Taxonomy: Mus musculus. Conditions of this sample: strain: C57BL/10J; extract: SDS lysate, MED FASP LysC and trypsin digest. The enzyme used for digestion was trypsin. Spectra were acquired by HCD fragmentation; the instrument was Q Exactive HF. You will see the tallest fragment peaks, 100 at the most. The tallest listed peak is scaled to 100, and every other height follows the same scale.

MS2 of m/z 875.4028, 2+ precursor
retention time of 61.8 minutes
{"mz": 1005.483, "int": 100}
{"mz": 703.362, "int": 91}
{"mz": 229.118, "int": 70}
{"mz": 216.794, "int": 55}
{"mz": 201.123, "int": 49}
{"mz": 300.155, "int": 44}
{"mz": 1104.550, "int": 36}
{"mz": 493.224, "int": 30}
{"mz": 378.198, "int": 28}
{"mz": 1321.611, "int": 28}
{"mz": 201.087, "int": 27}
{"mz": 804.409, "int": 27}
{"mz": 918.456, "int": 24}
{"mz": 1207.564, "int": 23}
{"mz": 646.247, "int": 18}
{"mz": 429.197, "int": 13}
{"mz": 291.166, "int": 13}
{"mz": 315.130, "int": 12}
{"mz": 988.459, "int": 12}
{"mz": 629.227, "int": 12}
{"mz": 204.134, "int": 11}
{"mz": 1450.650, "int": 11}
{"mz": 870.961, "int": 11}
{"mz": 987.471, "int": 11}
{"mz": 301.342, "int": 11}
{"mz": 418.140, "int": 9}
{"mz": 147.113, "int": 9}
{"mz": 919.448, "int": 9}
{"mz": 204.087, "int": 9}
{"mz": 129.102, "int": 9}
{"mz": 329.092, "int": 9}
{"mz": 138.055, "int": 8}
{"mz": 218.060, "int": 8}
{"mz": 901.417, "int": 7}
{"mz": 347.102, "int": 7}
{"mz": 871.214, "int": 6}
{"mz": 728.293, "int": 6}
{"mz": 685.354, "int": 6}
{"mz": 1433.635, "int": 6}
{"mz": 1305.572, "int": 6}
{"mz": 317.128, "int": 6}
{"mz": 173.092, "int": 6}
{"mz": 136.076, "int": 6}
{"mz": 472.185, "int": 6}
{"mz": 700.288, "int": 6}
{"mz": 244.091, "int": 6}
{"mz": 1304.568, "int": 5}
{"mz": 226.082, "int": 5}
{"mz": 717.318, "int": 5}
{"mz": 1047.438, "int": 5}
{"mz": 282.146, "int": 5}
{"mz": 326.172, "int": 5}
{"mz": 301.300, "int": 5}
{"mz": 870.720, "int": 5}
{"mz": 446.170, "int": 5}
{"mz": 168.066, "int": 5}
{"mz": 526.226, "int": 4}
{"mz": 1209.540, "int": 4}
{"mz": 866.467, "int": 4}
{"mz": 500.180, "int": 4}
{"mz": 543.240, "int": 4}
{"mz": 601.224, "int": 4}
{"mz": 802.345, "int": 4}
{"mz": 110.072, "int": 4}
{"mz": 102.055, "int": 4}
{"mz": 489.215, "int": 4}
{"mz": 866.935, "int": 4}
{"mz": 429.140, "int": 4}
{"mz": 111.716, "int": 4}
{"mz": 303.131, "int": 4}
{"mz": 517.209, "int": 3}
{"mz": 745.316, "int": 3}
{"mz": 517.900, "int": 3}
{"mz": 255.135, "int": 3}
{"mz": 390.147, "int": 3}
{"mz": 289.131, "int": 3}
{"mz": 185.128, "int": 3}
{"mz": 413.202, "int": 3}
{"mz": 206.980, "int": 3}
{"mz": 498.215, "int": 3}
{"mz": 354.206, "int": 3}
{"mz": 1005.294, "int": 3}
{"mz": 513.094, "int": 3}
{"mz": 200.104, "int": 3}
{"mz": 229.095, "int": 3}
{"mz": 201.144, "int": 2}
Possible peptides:
1) DLAENCVSNTPIDSSGK (99%)
Modified residues: none
Calculated monoisotopic mass: 1748.7887 Da
Precursor mass error: +1.3 ppm
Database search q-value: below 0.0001
Protein: Signal-induced proliferation-associated 1-like protein 3 (Sipa1l3, G3X9J0)
Location: 821-837
Taxon: Mus musculus
Measured neutral mass: 1748.791 Da
Order not shown by the fragments: D1-L2, P11-I12
Peak annotations:
| m/z | ion |
|---|---|
| 147.113 | y_1 +K |
| 204.134 | y_2 +G |
| 291.166 | y_3 +S |
| 378.198 | y_4 +S |
| 493.224 | y_5 +D |
| 703.362 | y_7 +PI |
| 804.409 | y_8 +T |
| 918.456 | y_9 +N |
| 1005.483 | y_10 +S |
| 1104.550 | y_11 +V |
| 1207.564 | y_12 +C |
| 1321.611 | y_13 +N |
| 1450.650 | y_14 +E |
| 229.118 | b_2 +DL |
| 300.155 | b_3 +A |
| 429.197 | b_4 +E |
| 543.240 | b_5 +N |
| 646.247 | b_6 +C |
| 745.316 | b_7 +V |
| 1047.438 | b_10 +SNT |
| 129.102 | y_1-H2O |
| 685.354 | y_7-H2O |
| 901.417 | y_9-NH3 |
| 987.471 | y_10-H2O |
| 988.459 | y_10-NH3 |
| 1304.568 | y_13-NH3 |
| 717.318 | y_14-NH3^2 |
| 282.146 | b_3-H2O |
| 629.227 | b_6-NH3 |
| 728.293 | b_7-NH3 |
| 201.123 | a_2 |
| 173.092 | int AE-CO |
| 185.128 | int LA |
| 201.087 | int AE |
| 218.060 | int NC |
| 226.082 | int EN-H2O |
| 244.091 | int EN |
| 303.131 | int SNT |
| 315.130 | int AEN |
| 317.128 | int NCV |
| 326.172 | int PID |
| 329.092 | int ENC-H2O |
| 347.102 | int ENC |
| 413.202 | int PIDS |
| 418.140 | int AENC |
| 446.170 | int ENCV |
| 102.055 | immonium E |
| 1305.572 | y_13-NH3 isotope |